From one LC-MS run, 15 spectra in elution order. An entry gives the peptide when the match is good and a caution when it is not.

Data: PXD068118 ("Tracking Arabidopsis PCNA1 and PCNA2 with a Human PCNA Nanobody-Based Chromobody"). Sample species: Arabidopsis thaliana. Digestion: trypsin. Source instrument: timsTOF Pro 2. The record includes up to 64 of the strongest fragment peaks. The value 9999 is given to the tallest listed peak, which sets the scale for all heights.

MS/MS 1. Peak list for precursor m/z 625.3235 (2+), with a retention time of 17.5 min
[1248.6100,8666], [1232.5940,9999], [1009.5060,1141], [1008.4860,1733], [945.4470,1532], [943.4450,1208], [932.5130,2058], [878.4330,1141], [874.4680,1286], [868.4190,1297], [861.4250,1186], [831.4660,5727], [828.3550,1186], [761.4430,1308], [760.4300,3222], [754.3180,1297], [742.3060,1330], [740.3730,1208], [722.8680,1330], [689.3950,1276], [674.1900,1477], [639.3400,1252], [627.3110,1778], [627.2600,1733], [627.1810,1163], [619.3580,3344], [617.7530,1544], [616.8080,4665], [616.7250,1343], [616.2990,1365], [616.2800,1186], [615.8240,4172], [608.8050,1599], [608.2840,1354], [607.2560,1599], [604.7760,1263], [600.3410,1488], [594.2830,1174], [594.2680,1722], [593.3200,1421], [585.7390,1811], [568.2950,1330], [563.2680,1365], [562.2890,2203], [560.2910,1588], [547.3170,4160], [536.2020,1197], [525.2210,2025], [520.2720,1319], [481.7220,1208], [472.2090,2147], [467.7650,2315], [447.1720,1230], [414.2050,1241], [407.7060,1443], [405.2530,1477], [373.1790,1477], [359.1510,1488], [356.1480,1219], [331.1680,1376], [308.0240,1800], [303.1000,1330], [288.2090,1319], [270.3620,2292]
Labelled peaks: 547.3170 is y5 | 689.3950 is y7 | 760.4300 is y8 | 831.4660 is y9 | 932.5130 is y10 | 600.3410 is y6-H2O | 616.8080 is precursor-NH3++
ID: ESTTAAAAASTIR, probability 0.90
Chemical formula: C50H88N16O21
Precursor error: +1.2 ppm
Cleavages seen: 5 of 12

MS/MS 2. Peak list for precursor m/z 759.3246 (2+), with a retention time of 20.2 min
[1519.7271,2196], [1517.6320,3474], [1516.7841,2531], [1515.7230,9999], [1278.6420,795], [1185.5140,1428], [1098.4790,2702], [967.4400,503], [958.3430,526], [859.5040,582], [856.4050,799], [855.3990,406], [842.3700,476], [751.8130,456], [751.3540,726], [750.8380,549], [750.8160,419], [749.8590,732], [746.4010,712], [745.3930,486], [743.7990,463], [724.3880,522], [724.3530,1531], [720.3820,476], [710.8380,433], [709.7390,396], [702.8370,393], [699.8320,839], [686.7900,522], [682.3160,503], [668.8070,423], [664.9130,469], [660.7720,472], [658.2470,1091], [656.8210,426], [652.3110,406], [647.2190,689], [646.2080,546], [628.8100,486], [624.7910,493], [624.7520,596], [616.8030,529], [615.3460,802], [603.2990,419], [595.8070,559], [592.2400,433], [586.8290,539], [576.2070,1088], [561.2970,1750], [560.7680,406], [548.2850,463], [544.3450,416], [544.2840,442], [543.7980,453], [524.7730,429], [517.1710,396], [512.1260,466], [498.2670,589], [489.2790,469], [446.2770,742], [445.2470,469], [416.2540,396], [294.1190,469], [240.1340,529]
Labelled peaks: 446.2770 is y4 | 561.2970 is y5 | 724.3530 is y6 | 855.3990 is y7 | 1098.4790 is y9 | 1185.5140 is y10 | 517.1710 is b6-NH3 | 646.2080 is b7-NH3 | 750.8160 is precursor-NH3++ | 1517.6320 is precursor
ID: SGGMSNEMYN[Deamidated]TVAR, probability 0.90
Chemical formula: C60H96N18O24S2
Precursor error: +4.0 ppm
Cleavages seen: 6 of 13

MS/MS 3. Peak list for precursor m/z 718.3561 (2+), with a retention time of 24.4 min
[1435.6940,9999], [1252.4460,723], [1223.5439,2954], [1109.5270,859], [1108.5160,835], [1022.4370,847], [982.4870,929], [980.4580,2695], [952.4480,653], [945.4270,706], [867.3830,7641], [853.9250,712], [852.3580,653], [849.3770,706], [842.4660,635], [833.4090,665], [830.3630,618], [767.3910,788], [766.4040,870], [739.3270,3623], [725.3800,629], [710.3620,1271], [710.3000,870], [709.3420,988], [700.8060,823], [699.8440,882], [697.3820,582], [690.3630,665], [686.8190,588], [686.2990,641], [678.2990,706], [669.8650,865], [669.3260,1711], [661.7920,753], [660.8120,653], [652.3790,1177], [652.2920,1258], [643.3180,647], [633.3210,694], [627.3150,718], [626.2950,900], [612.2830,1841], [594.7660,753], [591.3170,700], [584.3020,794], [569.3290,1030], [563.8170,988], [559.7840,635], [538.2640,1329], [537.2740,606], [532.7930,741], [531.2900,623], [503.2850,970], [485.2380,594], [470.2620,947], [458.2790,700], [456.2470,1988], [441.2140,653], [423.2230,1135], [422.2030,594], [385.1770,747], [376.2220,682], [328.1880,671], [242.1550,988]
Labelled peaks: 423.2230 is y3 | 537.2740 is y4 | 652.2920 is y5 | 739.3270 is y6 | 867.3830 is y7 | 980.4580 is y8 | 1108.5160 is y9 | 1223.5439 is y10 | 612.2830 is y10++ | 328.1880 is b3 | 456.2470 is b4 | 569.3290 is b5 | 697.3820 is b6 | 849.3770 is y7-H2O | 766.4040 is b7-H2O | 767.3910 is b7-NH3 | 709.3420 is precursor-H2O++ | 470.2620 is int. IDQI | 485.2380 is int. DQIQ | 1109.5270 is y9 isotope
ID: VIDQIQSN[Deamidated]NFEK, probability 0.70; or VIDQIQSNN[Deamidated]FEK, probability 0.30

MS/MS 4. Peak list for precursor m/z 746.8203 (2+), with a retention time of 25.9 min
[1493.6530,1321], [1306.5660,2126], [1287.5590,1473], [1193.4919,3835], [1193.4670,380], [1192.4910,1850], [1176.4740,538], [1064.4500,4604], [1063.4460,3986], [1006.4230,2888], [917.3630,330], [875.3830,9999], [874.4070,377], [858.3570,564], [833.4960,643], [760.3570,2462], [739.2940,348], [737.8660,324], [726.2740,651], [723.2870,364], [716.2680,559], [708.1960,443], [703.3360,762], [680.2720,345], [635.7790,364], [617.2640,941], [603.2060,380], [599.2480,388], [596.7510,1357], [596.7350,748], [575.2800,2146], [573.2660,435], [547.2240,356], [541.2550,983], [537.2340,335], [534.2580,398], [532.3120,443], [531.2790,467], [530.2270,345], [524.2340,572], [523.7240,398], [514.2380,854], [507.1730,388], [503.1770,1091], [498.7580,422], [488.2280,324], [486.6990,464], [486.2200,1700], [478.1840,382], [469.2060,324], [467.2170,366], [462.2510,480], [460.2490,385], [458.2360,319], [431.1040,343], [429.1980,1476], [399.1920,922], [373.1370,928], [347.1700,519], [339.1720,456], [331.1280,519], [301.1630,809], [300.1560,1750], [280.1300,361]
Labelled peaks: 347.1700 is y3 | 460.2490 is y4 | 575.2800 is y5 | 703.3360 is y6 | 760.3570 is y7 | 875.3830 is y8 | 1006.4230 is y9 | 1063.4460 is y10 | 1192.4910 is y11 | 596.7510 is y11++ | 300.1560 is b3 | 429.1980 is b4 | 486.2200 is b5 | 617.2640 is b6 | 917.3630 is b9 | 858.3570 is y8-NH3 | 523.7240 is y10-NH3++ | 1287.5590 is y12-H2O | 599.2480 is b6-H2O | 1064.4500 is y10 isotope | 1193.4919 is y11 isotope
ID: DAIEGMN[Deamidated]GQDLDGR as its M+1 isotope, probability 0.90
Chemical formula: C58H94N18O26S
Cleavages seen: 9 of 13

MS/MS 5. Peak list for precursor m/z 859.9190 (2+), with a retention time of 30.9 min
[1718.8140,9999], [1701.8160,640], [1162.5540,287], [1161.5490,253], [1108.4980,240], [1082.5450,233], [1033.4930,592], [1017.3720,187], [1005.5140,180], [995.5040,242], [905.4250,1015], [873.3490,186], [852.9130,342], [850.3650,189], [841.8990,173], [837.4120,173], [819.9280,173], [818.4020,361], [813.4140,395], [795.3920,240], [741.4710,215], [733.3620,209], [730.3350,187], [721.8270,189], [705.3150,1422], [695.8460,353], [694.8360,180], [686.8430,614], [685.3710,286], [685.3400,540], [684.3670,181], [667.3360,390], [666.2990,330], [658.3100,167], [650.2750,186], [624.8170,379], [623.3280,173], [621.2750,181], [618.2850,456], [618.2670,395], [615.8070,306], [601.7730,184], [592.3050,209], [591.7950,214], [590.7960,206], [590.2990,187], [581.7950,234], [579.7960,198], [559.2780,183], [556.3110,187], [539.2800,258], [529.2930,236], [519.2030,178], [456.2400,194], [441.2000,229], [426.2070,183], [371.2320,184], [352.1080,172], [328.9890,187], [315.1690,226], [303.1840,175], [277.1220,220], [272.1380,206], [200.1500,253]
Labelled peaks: 618.2850 is y5 | 705.3150 is y6 | 818.4020 is y7 | 905.4250 is y8 | 1033.4930 is y9 | 1162.5540 is y10 | 795.3920 is y14++ | 556.3110 is b5 | 813.4140 is b7 | 730.3350 is y13-NH3++ | 539.2800 is b5-NH3 | 667.3360 is b6-H2O | 995.5040 is b9-H2O | 1082.5450 is b10-H2O | 315.1690 is int. ISN
ID: QISNLQ[Deamidated]QSISDAEQR as its M+1 isotope, probability 0.45; or Q[Deamidated]ISNLQQSISDAEQR as its M+1 isotope, probability 0.40
Source protein: Keratin, type II cytoskeletal 1 (KRT1, P04264)

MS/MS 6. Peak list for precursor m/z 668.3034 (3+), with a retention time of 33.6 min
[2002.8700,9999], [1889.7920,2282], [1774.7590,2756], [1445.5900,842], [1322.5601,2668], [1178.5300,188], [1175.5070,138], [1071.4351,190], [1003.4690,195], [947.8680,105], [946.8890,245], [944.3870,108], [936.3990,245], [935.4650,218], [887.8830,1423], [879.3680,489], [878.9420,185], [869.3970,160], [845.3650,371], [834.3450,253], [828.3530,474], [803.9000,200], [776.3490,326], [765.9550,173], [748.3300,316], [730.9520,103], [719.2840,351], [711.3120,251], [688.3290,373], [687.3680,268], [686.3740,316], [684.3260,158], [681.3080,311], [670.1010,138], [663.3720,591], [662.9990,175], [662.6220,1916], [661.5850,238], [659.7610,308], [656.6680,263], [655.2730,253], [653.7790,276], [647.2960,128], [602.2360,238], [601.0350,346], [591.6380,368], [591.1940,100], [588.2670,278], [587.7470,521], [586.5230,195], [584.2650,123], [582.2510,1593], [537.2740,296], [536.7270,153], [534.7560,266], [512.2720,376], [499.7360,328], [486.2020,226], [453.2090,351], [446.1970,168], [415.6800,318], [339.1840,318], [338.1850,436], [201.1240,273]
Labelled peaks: 338.1850 is y2 | 453.2090 is y3 | 582.2510 is y4 | 681.3080 is y5 | 828.3530 is y6 | 1071.4351 is y8 | 1445.5900 is y11 | 1774.7590 is y14 | 887.8830 is y14++ | 1889.7920 is y15 | 686.3740 is b6 | 1175.5070 is b10 | 588.2670 is b10++ | 1322.5601 is b11 | 711.3120 is b12++ | 879.3680 is y14-NH3++ | 936.3990 is y15-H2O++ | 201.1240 is a2 | 662.6220 is precursor-NH3+++ | 2002.8700 is precursor
ID: LDSELKN[Deamidated]MQDM[Oxidation]VEDYR, probability 0.65; or LDSELKNMQ[Deamidated]DM[Oxidation]VEDYR, probability 0.10

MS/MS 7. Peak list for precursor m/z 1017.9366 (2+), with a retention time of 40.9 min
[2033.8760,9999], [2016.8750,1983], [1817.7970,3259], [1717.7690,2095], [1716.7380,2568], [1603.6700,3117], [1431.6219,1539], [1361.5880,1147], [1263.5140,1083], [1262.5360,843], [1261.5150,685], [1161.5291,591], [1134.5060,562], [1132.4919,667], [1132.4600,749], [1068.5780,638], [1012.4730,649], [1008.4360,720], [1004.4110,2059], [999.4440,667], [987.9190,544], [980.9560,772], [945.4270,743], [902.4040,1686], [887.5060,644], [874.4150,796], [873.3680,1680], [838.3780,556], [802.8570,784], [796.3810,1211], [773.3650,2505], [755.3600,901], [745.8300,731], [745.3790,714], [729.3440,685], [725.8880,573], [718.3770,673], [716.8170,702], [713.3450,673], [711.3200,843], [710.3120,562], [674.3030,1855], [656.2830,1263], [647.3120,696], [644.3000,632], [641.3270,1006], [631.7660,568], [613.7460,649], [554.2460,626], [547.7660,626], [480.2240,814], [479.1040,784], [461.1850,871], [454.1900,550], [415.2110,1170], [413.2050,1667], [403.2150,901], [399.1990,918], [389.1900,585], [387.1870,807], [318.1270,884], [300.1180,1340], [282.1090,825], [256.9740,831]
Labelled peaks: 480.2240 is y4 | 710.3120 is y6 | 873.3680 is y7 | 1004.4110 is y8 | 1132.4919 is y9 | 1261.5150 is y10 | 1431.6219 is y12 | 1603.6700 is y14 | 1716.7380 is y15 | 1817.7970 is y16 | 318.1270 is b3 | 674.3030 is b7 | 773.3650 is b8 | 902.4040 is b9 | 1161.5291 is b11 | 300.1180 is b3-H2O | 413.2050 is b4-H2O | 656.2830 is b7-H2O | 755.3600 is b8-H2O | 1012.4730 is b10-H2O | 874.4150 is a9 | 1008.4360 is precursor-H2O++ | 2033.8760 is precursor | 387.1870 is int. TLN[Deamidated]G | 711.3200 is y6 isotope
ID: DTTLN[Deamidated]GAVEQMYTEM[Oxidation]ASR as its M+1 isotope, probability 0.90
Chemical formula: C82H132N22O34S2
Cleavages seen: 11 of 17

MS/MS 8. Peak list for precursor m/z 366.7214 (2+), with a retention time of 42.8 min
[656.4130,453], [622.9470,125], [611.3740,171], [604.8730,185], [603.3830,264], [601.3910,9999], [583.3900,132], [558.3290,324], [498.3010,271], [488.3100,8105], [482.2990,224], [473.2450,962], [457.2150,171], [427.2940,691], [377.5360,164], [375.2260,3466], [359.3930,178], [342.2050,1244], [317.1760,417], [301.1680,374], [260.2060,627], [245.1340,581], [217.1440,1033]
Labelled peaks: 375.2260 is y4 | 488.3100 is y5 | 601.3910 is y6 | 245.1340 is b2 | 583.3900 is y6-H2O
ID: MIIVGSI, probability 0.75

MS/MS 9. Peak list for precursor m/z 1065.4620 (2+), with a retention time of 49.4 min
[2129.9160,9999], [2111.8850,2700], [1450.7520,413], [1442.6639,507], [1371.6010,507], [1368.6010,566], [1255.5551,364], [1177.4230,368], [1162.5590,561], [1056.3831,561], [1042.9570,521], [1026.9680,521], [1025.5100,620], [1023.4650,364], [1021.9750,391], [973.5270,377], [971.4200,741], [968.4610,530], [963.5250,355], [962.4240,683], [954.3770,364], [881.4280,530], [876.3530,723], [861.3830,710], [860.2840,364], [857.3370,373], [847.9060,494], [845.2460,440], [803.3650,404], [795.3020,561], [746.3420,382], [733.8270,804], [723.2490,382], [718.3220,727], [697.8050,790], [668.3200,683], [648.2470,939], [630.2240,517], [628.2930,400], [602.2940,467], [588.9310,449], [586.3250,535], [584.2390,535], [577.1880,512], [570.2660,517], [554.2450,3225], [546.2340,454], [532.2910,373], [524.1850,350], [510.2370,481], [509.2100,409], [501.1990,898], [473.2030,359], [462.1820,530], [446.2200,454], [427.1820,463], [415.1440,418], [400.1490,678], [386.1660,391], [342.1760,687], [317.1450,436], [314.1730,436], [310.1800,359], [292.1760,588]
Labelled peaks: 310.1800 is y2 | 554.2450 is y4 | 881.4280 is y7 | 971.4200 is y16++ | 317.1450 is b3 | 648.2470 is b6 | 876.3530 is b8 | 962.4240 is y16-H2O++ | 415.1440 is b4-NH3 | 501.1990 is b5-H2O | 2129.9160 is precursor
ID: TSQN[Deamidated]SELN[Deamidated]NMQDLVEDYK, probability 0.30; or TSQN[Deamidated]SELNN[Deamidated]MQDLVEDYK, probability 0.25; or TSQN[Deamidated]SELNNMQ[Deamidated]DLVEDYK, probability 0.20

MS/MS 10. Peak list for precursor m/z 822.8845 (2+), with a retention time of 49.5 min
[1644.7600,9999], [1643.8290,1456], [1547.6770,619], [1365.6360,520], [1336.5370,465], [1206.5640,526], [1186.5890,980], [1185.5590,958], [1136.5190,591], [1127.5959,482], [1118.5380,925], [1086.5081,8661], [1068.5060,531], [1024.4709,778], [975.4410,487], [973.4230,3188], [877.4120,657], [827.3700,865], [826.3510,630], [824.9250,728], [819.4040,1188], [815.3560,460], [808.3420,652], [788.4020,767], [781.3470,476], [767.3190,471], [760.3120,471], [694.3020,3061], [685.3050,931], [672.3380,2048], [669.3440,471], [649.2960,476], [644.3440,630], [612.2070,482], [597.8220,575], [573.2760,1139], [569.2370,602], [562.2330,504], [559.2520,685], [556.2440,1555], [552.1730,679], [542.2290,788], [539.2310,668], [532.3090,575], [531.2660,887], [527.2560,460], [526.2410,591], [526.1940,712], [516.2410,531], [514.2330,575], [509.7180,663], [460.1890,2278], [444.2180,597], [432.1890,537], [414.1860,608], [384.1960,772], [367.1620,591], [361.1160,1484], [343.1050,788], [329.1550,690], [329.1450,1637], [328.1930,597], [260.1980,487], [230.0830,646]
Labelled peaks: 526.2410 is y4 | 826.3510 is y7 | 973.4230 is y8 | 1086.5081 is y9 | 1185.5590 is y10 | 329.1450 is b3 | 460.1890 is b4 | 559.2520 is b5 | 672.3380 is b6 | 819.4040 is b7 | 694.3020 is y6-NH3 | 808.3420 is y7-H2O | 1068.5060 is y9-H2O | 542.2290 is b5-NH3 | 432.1890 is a4 | 644.3440 is a6 | 1644.7600 is precursor | 361.1160 is int. N[Deamidated]NM
ID: VN[Deamidated]NMVLFDQGTYDK, probability 0.50; or VNN[Deamidated]MVLFDQGTYDK, probability 0.35

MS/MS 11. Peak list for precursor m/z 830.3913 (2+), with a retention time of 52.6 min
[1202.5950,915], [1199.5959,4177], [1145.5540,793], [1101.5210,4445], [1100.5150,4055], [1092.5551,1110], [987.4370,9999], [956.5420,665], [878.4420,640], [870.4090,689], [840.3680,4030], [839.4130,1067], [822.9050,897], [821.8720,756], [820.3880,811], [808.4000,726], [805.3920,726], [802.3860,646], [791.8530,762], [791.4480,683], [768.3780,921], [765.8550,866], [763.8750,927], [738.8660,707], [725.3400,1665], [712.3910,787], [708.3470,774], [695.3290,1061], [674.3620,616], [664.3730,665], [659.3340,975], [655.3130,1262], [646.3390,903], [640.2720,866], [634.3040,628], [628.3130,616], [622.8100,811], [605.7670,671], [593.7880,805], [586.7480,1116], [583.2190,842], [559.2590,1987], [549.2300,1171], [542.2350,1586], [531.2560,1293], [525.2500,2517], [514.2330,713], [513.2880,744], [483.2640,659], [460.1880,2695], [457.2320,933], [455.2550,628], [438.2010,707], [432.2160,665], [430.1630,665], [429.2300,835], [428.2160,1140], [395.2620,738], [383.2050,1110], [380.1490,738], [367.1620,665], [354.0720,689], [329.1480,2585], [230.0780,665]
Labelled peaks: -
ID: unidentified

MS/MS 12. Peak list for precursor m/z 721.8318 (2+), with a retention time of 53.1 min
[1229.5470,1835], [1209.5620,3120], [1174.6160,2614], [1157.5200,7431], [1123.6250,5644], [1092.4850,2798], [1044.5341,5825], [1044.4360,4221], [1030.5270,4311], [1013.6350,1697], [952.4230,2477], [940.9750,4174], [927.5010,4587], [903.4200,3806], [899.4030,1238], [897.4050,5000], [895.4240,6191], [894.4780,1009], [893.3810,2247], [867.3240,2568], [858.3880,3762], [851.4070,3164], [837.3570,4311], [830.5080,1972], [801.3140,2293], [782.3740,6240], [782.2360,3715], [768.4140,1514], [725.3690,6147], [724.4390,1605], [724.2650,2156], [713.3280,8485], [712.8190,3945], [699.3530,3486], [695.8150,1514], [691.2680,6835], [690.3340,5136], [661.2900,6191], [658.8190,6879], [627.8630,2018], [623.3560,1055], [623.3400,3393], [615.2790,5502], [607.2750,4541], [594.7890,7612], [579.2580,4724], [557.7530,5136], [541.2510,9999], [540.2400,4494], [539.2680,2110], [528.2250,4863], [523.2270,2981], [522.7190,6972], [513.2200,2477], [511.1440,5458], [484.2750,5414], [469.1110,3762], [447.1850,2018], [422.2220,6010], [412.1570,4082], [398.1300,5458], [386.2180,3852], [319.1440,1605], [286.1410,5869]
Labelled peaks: 540.2400 is y4 | 782.3740 is y6 | 897.4050 is y7 | 1044.4360 is y8 | 522.7190 is y8++ | 1157.5200 is y9 | 579.2580 is y9++ | 286.1410 is b3 | 661.2900 is b6 | 903.4200 is b8 | 523.2270 is y4-NH3 | 712.8190 is precursor-H2O++ | 713.3280 is precursor-NH3++
ID: VDALM[Oxidation]DEIN[Deamidated]FMK, probability 0.35

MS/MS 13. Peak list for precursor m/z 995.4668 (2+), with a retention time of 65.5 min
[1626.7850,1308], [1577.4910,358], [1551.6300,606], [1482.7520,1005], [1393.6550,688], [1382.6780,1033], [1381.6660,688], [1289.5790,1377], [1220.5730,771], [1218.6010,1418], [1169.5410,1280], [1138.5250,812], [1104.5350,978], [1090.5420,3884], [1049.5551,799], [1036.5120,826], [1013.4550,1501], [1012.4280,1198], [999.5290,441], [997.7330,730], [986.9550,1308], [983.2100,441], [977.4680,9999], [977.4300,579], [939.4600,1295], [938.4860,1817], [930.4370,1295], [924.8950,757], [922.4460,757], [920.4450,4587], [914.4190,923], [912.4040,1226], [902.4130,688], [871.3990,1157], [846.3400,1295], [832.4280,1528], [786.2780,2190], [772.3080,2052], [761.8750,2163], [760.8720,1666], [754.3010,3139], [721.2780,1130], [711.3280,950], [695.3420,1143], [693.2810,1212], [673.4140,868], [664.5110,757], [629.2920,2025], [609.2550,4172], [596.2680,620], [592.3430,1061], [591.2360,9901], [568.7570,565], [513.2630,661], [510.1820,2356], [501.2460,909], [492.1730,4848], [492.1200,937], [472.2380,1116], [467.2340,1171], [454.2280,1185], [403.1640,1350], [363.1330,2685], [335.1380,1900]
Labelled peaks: 467.2340 is y3 | 596.2680 is y4 | 920.4450 is y7 | 977.4680 is y8 | 1090.5420 is y9 | 1218.6010 is y10 | 1381.6660 is y11 | 510.1820 is b5 | 609.2550 is b6 | 772.3080 is b7 | 1013.4550 is b9 | 693.2810 is y5-NH3 | 363.1330 is b4-H2O | 492.1730 is b5-H2O | 591.2360 is b6-H2O | 754.3010 is b7-H2O | 986.9550 is precursor-NH3++ | 454.2280 is int. PLNE | 1382.6780 is y11 isotope
ID: TGAEEVYQLGPLNEYER with a sodium ion in place of a proton (+21.982 Da); the site is not settled, probability 0.90

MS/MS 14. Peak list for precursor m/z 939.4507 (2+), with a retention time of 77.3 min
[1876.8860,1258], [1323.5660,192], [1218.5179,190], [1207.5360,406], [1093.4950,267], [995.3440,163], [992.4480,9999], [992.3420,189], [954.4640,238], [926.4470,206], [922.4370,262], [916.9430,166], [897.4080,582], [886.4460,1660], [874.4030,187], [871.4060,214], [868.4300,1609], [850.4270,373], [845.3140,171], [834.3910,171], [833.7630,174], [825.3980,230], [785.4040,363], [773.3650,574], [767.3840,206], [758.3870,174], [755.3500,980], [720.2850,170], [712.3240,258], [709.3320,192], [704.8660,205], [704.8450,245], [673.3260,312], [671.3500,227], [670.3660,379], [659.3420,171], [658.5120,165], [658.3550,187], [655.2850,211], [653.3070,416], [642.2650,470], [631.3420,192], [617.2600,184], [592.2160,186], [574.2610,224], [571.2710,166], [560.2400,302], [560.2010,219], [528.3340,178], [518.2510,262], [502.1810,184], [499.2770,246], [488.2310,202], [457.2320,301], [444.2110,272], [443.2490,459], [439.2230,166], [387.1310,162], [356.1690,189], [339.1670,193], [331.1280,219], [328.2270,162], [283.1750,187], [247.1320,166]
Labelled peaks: -
ID: no reliable match

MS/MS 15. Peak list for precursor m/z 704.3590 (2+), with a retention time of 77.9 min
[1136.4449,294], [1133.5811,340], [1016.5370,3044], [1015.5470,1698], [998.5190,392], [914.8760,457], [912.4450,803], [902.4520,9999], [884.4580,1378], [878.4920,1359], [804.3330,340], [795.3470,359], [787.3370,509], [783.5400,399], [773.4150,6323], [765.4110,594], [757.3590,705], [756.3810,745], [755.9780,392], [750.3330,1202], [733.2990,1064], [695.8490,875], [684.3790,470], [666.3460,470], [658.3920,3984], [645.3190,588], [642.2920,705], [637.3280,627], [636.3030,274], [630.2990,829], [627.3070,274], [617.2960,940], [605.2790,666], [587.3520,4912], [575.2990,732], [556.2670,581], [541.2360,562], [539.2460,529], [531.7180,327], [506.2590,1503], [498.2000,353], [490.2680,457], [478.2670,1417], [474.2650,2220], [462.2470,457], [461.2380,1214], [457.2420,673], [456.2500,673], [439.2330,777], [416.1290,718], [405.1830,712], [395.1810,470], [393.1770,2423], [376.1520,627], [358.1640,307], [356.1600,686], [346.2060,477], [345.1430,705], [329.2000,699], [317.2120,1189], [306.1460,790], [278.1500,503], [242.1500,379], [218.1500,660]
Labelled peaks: -
ID: none found